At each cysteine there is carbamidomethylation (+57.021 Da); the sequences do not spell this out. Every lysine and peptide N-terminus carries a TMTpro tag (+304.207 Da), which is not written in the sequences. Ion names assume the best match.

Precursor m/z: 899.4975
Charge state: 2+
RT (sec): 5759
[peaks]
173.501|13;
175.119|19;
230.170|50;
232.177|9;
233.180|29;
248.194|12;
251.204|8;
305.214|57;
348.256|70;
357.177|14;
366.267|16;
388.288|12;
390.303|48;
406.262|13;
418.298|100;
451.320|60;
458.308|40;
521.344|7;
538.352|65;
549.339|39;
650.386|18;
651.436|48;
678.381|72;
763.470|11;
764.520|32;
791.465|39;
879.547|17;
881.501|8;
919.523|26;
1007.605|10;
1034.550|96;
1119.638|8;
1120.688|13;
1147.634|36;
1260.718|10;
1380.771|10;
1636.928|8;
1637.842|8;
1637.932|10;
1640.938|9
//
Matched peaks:
175.119 y1
458.308 y4
406.262 b1
305.214 intact tag
Rank 1: TILTYAEEDLGLR
Certainty: 90%
Next best: none
Elemental formula: C74[13C]7H133N17[15N]2O26 | Theoretical neutral mass: 1796.9845 Da | Error: -2.2 ppm | Explained intensity: 11% | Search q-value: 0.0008 | Protein match: Dedicator of cytokinesis 6 (Dock6, A0A8I6ANH8) | Organism: Rattus norvegicus | Precursor neutral mass: 1796.980 Da | Order not fixed by the main ion series: I2-D9, L10-L12
Probably mixed in: IMELQDILSK, charge 2, m/z 899.53; its peaks: y1 451.320, y2 538.352, b2 549.339, y3 651.436, b3 678.381, y4 764.520, b4 791.465, y5 879.547, b5 919.523, y6 1007.605, b6 1034.550, y7 1120.688, b7 1147.634, b8 1260.718, y9 1380.771

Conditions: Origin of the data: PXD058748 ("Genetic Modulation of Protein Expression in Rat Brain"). The material is from Rattus norvegicus. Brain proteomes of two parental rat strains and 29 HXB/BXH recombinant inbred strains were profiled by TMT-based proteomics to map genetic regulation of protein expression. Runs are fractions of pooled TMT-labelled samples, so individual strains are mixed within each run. Experimental condition: material: whole brain. enzyme=trypsin. Spectra were recorded on Orbitrap Fusion using HCD fragmentation.